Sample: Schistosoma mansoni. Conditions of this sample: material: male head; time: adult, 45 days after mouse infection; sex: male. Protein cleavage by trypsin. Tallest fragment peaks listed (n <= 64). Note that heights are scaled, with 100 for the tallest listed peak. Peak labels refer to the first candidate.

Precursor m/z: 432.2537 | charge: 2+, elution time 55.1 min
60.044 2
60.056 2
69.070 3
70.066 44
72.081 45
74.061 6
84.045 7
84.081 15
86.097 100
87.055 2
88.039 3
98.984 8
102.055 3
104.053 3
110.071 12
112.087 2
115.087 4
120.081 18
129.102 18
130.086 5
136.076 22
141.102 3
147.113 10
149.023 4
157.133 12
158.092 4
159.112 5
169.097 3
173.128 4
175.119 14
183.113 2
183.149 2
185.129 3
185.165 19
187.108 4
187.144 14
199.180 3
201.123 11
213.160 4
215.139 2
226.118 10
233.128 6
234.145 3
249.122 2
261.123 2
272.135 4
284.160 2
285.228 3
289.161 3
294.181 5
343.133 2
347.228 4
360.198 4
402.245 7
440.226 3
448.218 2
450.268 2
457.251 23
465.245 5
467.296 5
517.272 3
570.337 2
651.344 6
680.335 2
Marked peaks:
mz,ion
147.113,y_1
294.181,y_2
465.245,y_4
233.128,y_4^2+
651.344,y_6
213.160,b_2
129.102,y_1-H2O
130.086,y_1-NH3
448.218,y_4-NH3
185.165,a_2
159.112,SV-CO internal
169.097,SV-H2O internal
173.128,LS-CO internal
183.113,LS-H2O internal
187.108,SV internal
201.123,LS internal
60.044,immonium S
72.081,immonium V
84.081,immonium K-NH3
86.097,immonium L/I
87.055,immonium N
120.081,immonium F
Likeliest peptide: VLSVGNFK
How sure: 98%
Competing matches: none found
Mods: none
Chemical formula: C40H66N10O11
Calculated monoisotopic mass: 862.4913 Da
Explained intensity: 52%
Bonds covered: 4 of 7
Order not fixed by the main ion series: V1-L2, S3-V4, G5-N6
Apparently also in the isolation window: KLPQPYLPANR, charge 3, m/z 432.92; its peaks: y_1 175.119, y_2 289.161, y_3 360.198, y_4 457.251, b_4 467.296, y_5 570.337